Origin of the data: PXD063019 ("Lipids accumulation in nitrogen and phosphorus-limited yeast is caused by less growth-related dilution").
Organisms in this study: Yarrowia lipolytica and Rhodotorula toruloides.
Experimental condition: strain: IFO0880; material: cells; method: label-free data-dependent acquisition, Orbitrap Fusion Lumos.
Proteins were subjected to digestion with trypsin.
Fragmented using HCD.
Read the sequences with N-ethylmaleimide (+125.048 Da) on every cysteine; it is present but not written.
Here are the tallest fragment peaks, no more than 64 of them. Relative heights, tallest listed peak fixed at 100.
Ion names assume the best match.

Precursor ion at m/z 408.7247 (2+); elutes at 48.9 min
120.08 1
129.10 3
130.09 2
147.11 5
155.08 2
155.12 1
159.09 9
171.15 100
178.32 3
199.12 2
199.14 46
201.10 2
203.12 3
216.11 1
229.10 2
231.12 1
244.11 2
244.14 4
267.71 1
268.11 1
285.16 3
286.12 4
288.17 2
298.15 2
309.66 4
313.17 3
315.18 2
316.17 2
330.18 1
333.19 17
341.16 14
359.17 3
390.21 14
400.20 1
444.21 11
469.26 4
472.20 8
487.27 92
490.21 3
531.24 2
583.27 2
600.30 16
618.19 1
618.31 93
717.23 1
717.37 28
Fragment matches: 129.10 = y1-H2O | 130.09 = y1-NH3 | 147.11 = y1 | 155.08 = PG internal | 159.09 = imm. W | 171.15 = a2 | 199.14 = b2 | 201.10 = MP-CO internal | 203.12 = VM-CO internal | 216.11 = GW-CO internal | 229.10 = MP internal | 231.12 = VM internal | 244.11 = GW internal | 244.14 = y4^2 | 286.12 = MPG internal | 309.66 = y5^2 | 315.18 = y2-H2O | 316.17 = y2-NH3 | 330.18 = b3 | 333.19 = y2 | 341.16 = PGW internal | 390.21 = y3 | 469.26 = y4-H2O | 472.20 = MPGW internal | 487.27 = y4 | 618.31 = y5 | 717.37 = y6
Best hit: VVMPGWK, probability 99%
Modifications: none
Calculated mass: 815.4364 Da
Share of listed intensity explained: 89%
Backbone bonds with an ion: 6 of 6
Observed mass: 815.435 Da